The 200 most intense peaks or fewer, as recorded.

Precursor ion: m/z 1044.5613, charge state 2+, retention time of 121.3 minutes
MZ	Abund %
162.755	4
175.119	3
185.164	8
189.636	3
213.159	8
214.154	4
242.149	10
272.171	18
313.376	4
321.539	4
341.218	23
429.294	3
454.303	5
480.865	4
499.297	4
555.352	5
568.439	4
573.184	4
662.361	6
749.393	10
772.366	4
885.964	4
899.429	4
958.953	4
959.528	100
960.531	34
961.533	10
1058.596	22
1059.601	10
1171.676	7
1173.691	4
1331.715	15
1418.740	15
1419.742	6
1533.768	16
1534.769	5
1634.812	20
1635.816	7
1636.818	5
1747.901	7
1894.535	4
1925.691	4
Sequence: VLQLTDSC(cam)IVPISYQVPR
Posterior probability: 0.99
Modifications: carbamidomethylation on C8; Chemical formula: C93H154N24O28S; Mass error: -0.2 ppm; Bonds covered: 14 of 17; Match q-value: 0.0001; Protein: Coronin (CORO7, A0A671Y994); Location: 332-349; Organism: Sparus aurata
Identified fragments:
175.119  y1
185.164  a2
213.159  b2
214.154  LQ-28 internal
242.149  LQ internal
272.171  y2
341.218  b3
454.303  b4
499.297  y4
555.352  b5
662.361  y5
749.393  y6
899.429  b8-18
959.528  y8
960.531  y8+i
961.533  y8+2i
1058.596  y9
1059.601  y9+i
1171.676  y10
1331.715  y11
1418.740  y12
1419.742  y12+i
1533.768  y13
1534.769  y13+i
1634.812  y14
1635.816  y14+i
1636.818  y14+2i
1747.901  y15

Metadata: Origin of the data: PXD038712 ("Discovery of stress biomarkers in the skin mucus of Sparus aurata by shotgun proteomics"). Sample from Sparus aurata. Experimental condition: material: skin mucus; treatment: hypoxia. Digest: trypsin. Mass spectrometer: Q Exactive.